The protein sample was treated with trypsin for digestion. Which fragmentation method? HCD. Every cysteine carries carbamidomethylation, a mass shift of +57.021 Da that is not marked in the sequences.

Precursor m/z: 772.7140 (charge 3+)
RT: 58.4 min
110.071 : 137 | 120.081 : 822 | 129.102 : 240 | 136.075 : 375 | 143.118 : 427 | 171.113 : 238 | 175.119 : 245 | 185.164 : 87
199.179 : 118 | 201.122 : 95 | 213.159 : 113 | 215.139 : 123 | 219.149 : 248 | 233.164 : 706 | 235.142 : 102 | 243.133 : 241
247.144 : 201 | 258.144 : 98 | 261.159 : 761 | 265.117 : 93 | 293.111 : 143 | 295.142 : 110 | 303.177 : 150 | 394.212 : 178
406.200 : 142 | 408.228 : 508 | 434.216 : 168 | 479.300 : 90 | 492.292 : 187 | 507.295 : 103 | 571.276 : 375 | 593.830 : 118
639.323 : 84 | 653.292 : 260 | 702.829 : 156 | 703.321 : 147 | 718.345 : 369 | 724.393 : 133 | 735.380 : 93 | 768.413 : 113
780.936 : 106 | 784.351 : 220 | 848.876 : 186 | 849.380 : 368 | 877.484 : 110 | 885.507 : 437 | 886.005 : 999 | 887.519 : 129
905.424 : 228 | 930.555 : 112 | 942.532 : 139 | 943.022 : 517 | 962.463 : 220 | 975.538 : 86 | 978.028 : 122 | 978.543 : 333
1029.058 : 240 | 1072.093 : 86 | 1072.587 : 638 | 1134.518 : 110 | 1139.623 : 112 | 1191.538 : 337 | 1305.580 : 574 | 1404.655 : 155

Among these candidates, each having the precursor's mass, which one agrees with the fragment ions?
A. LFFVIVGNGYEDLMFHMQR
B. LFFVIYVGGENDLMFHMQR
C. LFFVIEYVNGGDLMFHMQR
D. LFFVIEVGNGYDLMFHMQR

C: LFFVIEYVNGGDLMFHMQR. Series b and y, matched ions: 12 for A, 13 for B, 18 for C and 13 for D.

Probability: 99%
Interpreted peaks:
- 110.071: imm H
- 120.081: imm F
- 136.075: imm Y
- 175.119: y1
- 185.164: int VI-CO
- 213.159: int VI
- 215.139: int IE-CO
- 219.149: int FV-CO
- 233.164: a2
- 243.133: int IE
- 247.144: int FV
- 261.159: b2
- 265.117: int EY-CO
- 293.111: int EY
- 295.142: int FF
- 303.177: y2
- 394.212: int FFV
- 408.228: b3
- 434.216: y3
- 479.300: a4
- 507.295: b4
- 571.276: y4
- 653.292: y11++
- 702.829: y12++
- 718.345: y5
- 848.876: y14++
- 849.380: y6
- 905.424: y15++
- 962.463: y7
- 1134.518: y9
- 1191.538: y10
- 1305.580: y11
- 1404.655: y12